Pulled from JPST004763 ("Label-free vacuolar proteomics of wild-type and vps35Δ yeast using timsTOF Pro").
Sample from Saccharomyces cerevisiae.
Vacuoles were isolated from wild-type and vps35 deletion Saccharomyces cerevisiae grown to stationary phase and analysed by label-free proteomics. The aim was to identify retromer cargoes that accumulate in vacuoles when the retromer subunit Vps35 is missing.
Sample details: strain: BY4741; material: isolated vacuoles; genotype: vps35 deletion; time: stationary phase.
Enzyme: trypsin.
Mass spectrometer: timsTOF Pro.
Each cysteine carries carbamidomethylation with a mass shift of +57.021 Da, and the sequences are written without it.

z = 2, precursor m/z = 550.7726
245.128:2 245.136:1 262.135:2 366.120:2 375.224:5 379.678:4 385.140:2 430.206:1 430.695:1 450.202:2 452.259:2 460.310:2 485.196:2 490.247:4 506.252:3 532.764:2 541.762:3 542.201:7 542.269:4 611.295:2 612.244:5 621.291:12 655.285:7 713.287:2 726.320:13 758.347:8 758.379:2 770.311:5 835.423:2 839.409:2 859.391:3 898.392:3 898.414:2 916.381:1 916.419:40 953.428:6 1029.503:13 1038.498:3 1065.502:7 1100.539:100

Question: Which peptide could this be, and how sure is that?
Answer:
1. ALGTHMDIDK [99%]

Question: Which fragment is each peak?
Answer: 262.135 [y2], 375.224 [y3], 490.247 [y4], 621.291 [y5], 758.347 [y6], 379.678 [y6++], 859.391 [y7], 430.206 [y7++], 916.419 [y8], 1029.503 [y9], 611.295 [b6], 726.320 [b7], 839.409 [b8], 898.414 [y8-H2O], 450.202 [y8-NH3++], 506.252 [y9-H2O++], 541.762 [precursor-H2O++], 542.269 [precursor-NH3++], 1100.539 [precursor]

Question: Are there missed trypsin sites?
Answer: There are none.